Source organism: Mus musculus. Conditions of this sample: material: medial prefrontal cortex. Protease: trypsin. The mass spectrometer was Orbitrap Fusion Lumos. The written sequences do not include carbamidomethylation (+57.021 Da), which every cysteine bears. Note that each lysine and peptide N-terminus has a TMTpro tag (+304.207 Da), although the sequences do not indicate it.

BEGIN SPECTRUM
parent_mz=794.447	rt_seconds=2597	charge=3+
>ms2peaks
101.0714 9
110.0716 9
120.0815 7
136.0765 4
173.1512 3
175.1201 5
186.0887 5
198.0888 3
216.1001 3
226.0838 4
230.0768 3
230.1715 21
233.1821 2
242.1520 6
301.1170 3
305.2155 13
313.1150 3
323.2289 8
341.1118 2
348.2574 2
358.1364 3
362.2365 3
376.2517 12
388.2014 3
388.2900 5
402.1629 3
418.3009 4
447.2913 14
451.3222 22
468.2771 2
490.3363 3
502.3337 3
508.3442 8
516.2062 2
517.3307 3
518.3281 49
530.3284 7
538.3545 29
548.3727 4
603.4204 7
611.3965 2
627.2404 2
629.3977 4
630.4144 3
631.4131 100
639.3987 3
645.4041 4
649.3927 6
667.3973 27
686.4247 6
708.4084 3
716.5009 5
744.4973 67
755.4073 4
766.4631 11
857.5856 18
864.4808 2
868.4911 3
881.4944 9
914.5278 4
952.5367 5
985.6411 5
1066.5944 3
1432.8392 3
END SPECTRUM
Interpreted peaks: 101.0714 (Imm-Q); 186.0887 (internal NA); 198.0888 (internal TN-H2O); 216.1001 (internal TN); 230.0768 (internal ND); 242.1520 (internal LQ); 301.1170 (internal NAD); 305.2155 (whole tag); 348.2574 (a1); 358.1364 (internal QND); 376.2517 (b1); 402.1629 (internal DTNA); 447.2913 (b2); 451.3222 (y1); 490.3363 (a3); 518.3281 (b3); 538.3545 (y2); 603.4204 (a4); 631.4131 (b4); 649.3927 (y3-H2O); 667.3973 (y3); 716.5009 (a5); 744.4973 (b5); 766.4631 (y4); 857.5856 (b6); 881.4944 (y5); 952.5367 (y6); 985.6411 (b7)
Likeliest peptide: AAALLLQNDTNADVESK
Conf.: 99%
Share of listed intensity explained: 73% | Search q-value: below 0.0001 | Source protein: Ankyrin-3 (Ank3, G5E8K5) | Protein's organism: Mus musculus